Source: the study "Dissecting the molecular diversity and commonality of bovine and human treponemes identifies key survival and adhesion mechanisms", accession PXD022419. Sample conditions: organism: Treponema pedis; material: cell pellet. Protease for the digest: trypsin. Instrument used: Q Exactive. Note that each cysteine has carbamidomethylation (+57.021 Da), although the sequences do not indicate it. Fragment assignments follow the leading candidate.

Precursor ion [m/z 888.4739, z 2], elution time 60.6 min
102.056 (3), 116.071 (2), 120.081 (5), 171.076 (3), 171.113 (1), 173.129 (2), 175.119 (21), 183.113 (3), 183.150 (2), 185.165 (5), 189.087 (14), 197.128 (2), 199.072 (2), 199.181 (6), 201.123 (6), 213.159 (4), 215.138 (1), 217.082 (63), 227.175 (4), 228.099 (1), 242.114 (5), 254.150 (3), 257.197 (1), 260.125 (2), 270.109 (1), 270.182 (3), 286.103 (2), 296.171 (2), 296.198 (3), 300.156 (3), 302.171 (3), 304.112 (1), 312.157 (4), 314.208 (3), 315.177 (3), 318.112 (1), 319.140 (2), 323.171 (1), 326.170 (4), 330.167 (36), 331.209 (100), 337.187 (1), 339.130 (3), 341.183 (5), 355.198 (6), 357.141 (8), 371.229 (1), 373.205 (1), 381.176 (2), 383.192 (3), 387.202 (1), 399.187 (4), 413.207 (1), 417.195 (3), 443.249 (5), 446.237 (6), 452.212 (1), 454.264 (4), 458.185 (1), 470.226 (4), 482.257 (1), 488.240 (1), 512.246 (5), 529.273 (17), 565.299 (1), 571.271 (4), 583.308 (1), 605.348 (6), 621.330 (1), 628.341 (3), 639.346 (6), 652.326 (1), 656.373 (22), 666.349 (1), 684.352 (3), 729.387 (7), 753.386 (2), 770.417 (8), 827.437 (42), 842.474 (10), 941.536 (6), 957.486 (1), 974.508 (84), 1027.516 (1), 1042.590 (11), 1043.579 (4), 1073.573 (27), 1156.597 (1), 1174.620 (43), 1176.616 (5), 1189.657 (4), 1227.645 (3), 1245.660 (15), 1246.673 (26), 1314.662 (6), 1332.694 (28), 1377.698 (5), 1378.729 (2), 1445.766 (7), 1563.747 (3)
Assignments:
y1 175.119
y4 529.273
y5 628.341
y6 729.387
y7 842.474
y8 941.536
y9 1042.590
y10 1189.657
y11 1246.673
y12 1377.698
b2 213.159
b3 270.182
b5-H2O 512.246
a2 185.165
immonium E 102.056
immonium F 120.081
Sequence: VLGEMGFTVITVPEQR
Certainty: 0.99
Chemical formula: C79H130N20O24S
Error: +2.5 ppm
Backbone bonds with an ion: 12 of 15
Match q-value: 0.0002
Source protein: Phosphohexose mutase (TPE_2214, S6A1H9)
Precursor neutral mass: 1774.933 Da
Probably mixed in: SEILSATVFGNPIDGVR (2+, m/z 887.97): b2 217.082, b3 330.167, y3 331.209, b4 443.249, y4 446.237, y6 656.373, y7 770.417, y8 827.437, y9 974.508, y10 1073.573, y11 1174.620, y12 1245.660, y13 1332.694, y14 1445.766